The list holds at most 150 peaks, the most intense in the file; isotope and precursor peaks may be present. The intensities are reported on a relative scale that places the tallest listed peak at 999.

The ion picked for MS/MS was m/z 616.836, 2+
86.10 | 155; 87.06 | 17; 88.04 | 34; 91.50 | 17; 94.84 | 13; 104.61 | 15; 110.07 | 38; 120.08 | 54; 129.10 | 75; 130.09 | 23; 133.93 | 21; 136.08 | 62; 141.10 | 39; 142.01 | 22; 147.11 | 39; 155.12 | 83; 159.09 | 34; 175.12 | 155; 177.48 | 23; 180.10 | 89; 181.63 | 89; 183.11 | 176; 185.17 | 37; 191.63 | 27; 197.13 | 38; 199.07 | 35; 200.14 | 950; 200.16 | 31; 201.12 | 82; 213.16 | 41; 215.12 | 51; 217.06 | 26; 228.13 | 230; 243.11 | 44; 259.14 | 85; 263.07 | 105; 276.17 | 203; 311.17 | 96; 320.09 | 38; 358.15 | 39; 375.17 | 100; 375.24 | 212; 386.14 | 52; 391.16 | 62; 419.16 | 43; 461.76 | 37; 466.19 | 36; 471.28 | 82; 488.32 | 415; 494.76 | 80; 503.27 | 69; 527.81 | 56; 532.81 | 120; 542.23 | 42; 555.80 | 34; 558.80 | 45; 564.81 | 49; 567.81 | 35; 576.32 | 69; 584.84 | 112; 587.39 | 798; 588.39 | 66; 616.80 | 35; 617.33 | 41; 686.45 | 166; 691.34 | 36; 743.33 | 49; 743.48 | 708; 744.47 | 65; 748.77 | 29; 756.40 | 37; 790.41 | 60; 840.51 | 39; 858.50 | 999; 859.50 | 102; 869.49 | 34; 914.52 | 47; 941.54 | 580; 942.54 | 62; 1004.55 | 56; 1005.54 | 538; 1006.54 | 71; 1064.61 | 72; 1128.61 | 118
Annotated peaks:
mz,ion
858.50,y8
200.14,a2
587.39,y5
743.48,y7
941.54,y9-CH4SO
1005.54,y9
488.32,y4
228.13,b2
375.24,y3
276.17,y2
183.11,internal VT-H2O
686.45,y6
86.10,L/I immonium
175.12,y1
584.84,parent-CH4SO++
263.07,internal M[Oxidation]D
859.50,y8 isotope
375.17,b3
311.17,b3-CH4SO
259.14,y2-NH3
201.12,internal VT
471.28,y9-CH4SO++
494.76,y9-NH3++
1006.54,y9 isotope
503.27,y9++
588.39,y5 isotope
744.47,y7 isotope
942.54,y9-CH4SO isotope
419.16,internal M[Oxidation]DGV
213.16,internal VL
358.15,b3-NH3
320.09,internal M[Oxidation]DG
185.17,internal VL-CO
88.04,D immonium
87.06,a1
Plausible peptides:
1) NLM[Oxidation]DGVVLVTR	99%
Modified residues: oxidation on M3
Formula: C52H93N15O17S
Theoretical neutral mass: 1231.6595 Da
Matched intensity: 77%
Bonds covered: 9 of 10
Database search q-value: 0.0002
Neutral mass: 1231.657 Da
Order not shown by the fragments: N1-L2

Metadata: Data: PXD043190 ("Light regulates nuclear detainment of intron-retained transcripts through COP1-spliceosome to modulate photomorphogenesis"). The sample derives from Arabidopsis thaliana. Recorded for this sample: genotype: DCS3 overexpression (HA tag); treatment: immunoprecipitation bait DCS3 (HA tag). Protease used: trypsin. How were the spectra acquired? On Orbitrap Fusion, using HCD.